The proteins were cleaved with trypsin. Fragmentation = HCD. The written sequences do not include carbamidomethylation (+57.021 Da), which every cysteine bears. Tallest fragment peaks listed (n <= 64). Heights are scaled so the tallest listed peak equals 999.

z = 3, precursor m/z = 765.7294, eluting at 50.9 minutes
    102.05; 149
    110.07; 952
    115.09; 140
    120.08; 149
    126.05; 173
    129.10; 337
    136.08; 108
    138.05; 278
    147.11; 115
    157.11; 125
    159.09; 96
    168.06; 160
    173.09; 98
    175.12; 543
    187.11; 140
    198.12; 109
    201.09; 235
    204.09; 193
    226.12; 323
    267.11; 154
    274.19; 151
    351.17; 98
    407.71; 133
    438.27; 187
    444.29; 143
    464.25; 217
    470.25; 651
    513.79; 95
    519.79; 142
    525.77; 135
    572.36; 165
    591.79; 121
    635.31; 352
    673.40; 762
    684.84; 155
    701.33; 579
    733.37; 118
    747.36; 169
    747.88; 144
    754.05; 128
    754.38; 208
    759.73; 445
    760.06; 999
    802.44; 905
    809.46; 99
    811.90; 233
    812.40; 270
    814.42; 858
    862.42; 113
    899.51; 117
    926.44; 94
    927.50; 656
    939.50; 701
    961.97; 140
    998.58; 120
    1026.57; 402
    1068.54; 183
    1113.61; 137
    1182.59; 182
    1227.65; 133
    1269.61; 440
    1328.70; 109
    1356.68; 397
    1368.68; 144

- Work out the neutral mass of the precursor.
  2294.166 Da, i.e. (m/z − 1.00728) × 3.

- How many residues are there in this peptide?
  19 amino acid residues.

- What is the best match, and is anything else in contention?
  RQTWEILVSNEHETQAVVR 0.99

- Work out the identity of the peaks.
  {"y1+ +R": 175.12, "y2+ +V": 274.19, "y4+ +AV": 444.29, "y6+ +TQ": 673.40, "y7+ +E": 802.44, "y8+ +H": 939.50, "y8++": 470.25, "y9+ +E": 1068.54, "y10+ +N": 1182.59, "y10++": 591.79, "y11+ +S": 1269.61, "y11++": 635.31, "y12+ +V": 1368.68, "y12++": 684.84, "b5+": 701.33, "b5++": 351.17, "b6+ +I": 814.42, "b6++": 407.71, "b7+ +L": 927.50, "b7++": 464.25, "b8+ +V": 1026.57, "b8++": 513.79, "b9+ +S": 1113.61, "b10+ +N": 1227.65, "b11+ +E": 1356.68, "b13++ +HE": 811.90, "b14++ +T": 862.42, "b15++ +Q": 926.44, "b16++ +A": 961.97, "y1-H2O+": 157.11, "y9-H2O++": 525.77, "a7+": 899.51, "a8+": 998.58, "parent-H2O+++": 759.73, "parent-NH3+++": 760.06, "internal VS": 187.11, "internal EH": 267.11, "Imm-E": 102.05, "Imm-H": 110.07, "Imm-W": 159.09, "b13++ isotope": 812.40}